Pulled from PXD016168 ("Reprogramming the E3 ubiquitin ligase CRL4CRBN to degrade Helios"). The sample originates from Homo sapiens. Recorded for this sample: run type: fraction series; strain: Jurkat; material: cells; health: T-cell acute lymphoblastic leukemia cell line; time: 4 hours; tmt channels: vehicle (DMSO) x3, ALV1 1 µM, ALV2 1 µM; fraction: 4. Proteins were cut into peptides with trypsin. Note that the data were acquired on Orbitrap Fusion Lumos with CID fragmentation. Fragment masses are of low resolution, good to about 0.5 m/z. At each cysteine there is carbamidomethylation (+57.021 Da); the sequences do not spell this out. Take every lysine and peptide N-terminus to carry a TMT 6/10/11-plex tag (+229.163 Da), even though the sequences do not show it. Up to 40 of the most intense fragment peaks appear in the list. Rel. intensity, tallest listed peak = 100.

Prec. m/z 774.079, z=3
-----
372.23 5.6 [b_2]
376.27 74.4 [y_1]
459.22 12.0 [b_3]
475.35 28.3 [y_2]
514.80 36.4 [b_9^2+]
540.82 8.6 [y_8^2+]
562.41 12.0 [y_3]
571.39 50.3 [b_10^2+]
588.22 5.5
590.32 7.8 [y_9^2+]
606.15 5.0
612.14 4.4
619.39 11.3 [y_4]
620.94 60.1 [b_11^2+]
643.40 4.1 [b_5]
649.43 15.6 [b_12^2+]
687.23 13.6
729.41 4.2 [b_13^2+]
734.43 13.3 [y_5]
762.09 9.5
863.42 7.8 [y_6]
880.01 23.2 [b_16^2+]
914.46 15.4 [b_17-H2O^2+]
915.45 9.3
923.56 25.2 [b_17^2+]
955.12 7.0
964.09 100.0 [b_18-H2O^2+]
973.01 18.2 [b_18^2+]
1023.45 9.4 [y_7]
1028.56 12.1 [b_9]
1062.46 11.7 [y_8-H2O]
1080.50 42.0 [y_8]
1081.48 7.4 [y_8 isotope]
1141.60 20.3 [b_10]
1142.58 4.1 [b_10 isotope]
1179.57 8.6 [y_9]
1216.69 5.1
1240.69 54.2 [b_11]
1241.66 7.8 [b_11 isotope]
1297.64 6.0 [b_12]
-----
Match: AASPSGSQLLVGCEDGSVK
Probability correct: 99%
Chemical formula: C92[13C]8H168N24[15N]2O34S
Explained intensity: 92%
Cleavages seen: 13 of 18
Stretches of unproven order: A1-A2, P4-S5, G6-L9